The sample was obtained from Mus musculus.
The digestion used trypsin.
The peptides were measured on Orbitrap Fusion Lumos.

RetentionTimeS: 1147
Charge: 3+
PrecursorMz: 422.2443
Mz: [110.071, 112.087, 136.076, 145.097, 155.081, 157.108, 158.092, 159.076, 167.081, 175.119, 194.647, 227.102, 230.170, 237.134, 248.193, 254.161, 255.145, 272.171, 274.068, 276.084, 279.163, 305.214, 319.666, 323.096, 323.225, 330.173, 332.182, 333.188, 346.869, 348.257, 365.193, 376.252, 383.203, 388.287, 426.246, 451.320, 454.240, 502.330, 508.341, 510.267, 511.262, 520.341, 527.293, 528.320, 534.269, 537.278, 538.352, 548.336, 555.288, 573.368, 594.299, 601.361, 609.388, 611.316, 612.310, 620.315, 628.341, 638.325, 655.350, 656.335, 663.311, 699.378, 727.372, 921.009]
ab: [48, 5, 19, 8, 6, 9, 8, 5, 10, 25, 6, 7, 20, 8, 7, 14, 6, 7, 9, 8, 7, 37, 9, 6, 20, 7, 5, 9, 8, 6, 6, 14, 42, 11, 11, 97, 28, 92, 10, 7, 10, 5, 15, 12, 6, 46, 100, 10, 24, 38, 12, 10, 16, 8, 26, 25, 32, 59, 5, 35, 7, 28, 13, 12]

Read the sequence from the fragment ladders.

The neutral mass of the precursor (m/z 422.2443, 3+) is 1263.711 Da.

y ladder (C-terminus first), start = water + proton (19.018):
y1 451.320: +432.302 = K(+304.21)
y2 538.352: +87.032 = S
y3 609.388: +71.036 = A
Difference between MH+ and the last y ion: 655.33 = a stretch that the mass alone does not identify

Series: b; read from: N-terminus; start: a proton (1.007):
b2 254.161: +253.154 = a gap consistent with P + R
b3 383.203: +129.042 = E
b4 454.240: +71.037 = A
b5 555.288: +101.048 = T
b6 656.335: +101.047 = T
b7 727.372: +71.037 = A
The gap from the last b ion to the whole peptide (MH+, less water) is 519.34, which corresponds to a gap consistent with K(+304.21) + S

These singly charged ions give only part of the sequence: [253.154 Da]EATTASK[TMTpro].

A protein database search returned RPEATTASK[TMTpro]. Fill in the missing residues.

RP accounts for the 253.154 gap (calc. 253.154).
Whole peptide: calculated 1263.711 Da, measured 1263.711.

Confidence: secure
Identified fragments: 112.087 (imm. R-NH3), 159.076 (AS internal), 227.102 (PE internal), 237.134 (b2-NH3), 254.161 (b2), 305.214 (whole tag), 319.666 (b6-H2O^2), 365.193 (b3-H2O), 383.203 (b3), 426.246 (a4), 451.320 (y1), 454.240 (b4), 520.341 (y2-H2O), 527.293 (a5), 537.278 (b5-H2O), 538.352 (y2), 555.288 (b5), 609.388 (y3), 628.341 (a6), 638.325 (b6-H2O), 656.335 (b6), 699.378 (a7), 727.372 (b7)